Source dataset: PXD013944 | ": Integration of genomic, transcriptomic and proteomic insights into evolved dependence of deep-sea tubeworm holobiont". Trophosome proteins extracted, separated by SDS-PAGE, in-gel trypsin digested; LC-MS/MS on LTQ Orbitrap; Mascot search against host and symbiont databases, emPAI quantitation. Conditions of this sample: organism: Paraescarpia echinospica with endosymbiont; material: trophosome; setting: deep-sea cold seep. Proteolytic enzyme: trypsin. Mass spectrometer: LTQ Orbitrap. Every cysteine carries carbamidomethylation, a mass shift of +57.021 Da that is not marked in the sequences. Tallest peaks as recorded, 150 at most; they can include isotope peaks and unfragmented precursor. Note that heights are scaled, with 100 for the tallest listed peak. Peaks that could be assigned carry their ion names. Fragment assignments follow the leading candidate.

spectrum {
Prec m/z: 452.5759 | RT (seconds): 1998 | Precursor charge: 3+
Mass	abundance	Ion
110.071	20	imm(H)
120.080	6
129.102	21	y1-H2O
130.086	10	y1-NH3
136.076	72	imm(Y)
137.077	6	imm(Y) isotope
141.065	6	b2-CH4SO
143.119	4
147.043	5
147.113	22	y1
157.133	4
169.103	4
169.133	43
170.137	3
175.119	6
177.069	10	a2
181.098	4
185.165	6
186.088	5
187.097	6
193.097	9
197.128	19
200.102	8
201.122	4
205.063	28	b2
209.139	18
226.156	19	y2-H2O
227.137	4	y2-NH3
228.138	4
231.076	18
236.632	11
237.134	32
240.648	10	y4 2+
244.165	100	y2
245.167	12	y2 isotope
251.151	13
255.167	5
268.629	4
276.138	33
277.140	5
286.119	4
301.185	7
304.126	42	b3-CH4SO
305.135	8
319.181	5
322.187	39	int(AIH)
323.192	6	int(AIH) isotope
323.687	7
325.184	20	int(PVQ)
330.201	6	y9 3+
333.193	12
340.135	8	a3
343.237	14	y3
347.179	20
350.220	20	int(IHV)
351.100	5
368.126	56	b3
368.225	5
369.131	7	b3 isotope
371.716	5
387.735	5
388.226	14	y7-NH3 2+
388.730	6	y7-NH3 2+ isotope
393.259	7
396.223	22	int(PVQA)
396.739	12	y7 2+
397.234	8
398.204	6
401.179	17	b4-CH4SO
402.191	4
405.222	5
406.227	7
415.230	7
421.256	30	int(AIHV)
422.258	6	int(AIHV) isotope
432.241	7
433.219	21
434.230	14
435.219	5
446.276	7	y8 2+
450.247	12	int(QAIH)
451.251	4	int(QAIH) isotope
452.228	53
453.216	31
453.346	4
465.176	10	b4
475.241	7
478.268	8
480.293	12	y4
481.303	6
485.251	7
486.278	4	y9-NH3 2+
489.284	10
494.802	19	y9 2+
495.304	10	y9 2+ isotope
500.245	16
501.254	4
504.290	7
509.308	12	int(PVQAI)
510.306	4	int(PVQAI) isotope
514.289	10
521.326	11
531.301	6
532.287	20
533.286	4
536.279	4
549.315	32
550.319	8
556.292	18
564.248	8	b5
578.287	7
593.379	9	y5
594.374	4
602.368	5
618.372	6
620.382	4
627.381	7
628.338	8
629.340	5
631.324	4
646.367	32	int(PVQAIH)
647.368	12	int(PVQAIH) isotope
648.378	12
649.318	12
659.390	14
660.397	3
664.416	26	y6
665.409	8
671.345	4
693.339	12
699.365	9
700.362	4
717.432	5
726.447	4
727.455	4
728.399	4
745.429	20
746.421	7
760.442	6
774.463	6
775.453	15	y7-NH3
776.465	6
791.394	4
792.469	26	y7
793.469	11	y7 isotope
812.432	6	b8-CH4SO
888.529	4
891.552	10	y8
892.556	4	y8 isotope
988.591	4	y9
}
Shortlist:
1) M(+15.99)GYPVQAIHVPK (prob. 99%)
Modified residues: oxidation on M1
Calculated mass: 1354.7067 Da
Mass error: -0.6 ppm
Bonds covered: 10 of 11
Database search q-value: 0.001
Observed mass: 1354.706 Da